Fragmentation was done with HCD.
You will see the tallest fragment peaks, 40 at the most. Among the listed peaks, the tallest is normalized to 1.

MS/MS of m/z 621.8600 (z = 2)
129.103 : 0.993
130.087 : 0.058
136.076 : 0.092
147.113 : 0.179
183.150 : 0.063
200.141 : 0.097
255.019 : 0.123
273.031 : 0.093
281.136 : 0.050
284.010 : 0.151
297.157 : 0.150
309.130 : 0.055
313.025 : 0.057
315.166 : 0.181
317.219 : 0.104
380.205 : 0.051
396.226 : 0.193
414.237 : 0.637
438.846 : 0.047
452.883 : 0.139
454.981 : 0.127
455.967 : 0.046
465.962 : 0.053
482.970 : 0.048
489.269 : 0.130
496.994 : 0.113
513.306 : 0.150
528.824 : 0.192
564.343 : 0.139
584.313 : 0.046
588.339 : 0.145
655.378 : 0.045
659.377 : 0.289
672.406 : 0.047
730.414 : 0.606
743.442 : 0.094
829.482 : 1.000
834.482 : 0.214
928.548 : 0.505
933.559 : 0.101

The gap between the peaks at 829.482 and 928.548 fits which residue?
Taking the difference yields 99.066, in agreement with valine (V), residue mass 99.068.

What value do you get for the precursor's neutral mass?
Take the m/z, subtract 1.00728, multiply what remains by 2, and you get 1241.705 Da.

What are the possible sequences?
(ac)-GSKVVAAVGDAVK (99%)

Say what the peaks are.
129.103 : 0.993 y1-H2O
130.087 : 0.058 y1-NH3
136.076 : 0.092 n/a
147.113 : 0.179 y1
183.150 : 0.063 n/a
200.141 : 0.097 n/a
255.019 : 0.123 n/a
273.031 : 0.093 n/a
281.136 : 0.050 n/a
284.010 : 0.151 n/a
297.157 : 0.150 b3-H2O
309.130 : 0.055 n/a
313.025 : 0.057 n/a
315.166 : 0.181 b3
317.219 : 0.104 y3
380.205 : 0.051 n/a
396.226 : 0.193 b4-H2O
414.237 : 0.637 b4
438.846 : 0.047 n/a
452.883 : 0.139 n/a
454.981 : 0.127 n/a
455.967 : 0.046 n/a
465.962 : 0.053 n/a
482.970 : 0.048 n/a
489.269 : 0.130 y5
496.994 : 0.113 n/a
513.306 : 0.150 b5
528.824 : 0.192 y11 2+
564.343 : 0.139 n/a
584.313 : 0.046 n/a
588.339 : 0.145 y6
655.378 : 0.045 b7
659.377 : 0.289 y7
672.406 : 0.047 n/a
730.414 : 0.606 y8
743.442 : 0.094 n/a
829.482 : 1.000 y9
834.482 : 0.214 n/a
928.548 : 0.505 y10
933.559 : 0.101 n/a

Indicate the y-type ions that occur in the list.
y1, y3, y5, y6, y7, y8, y9, y10 and y11.

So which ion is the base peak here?
The m/z 829.482 peak is y9, meaning the last 9 residues (VAAVGDAVK), charge 1+.

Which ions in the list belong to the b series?
b3, b4, b5 and b7.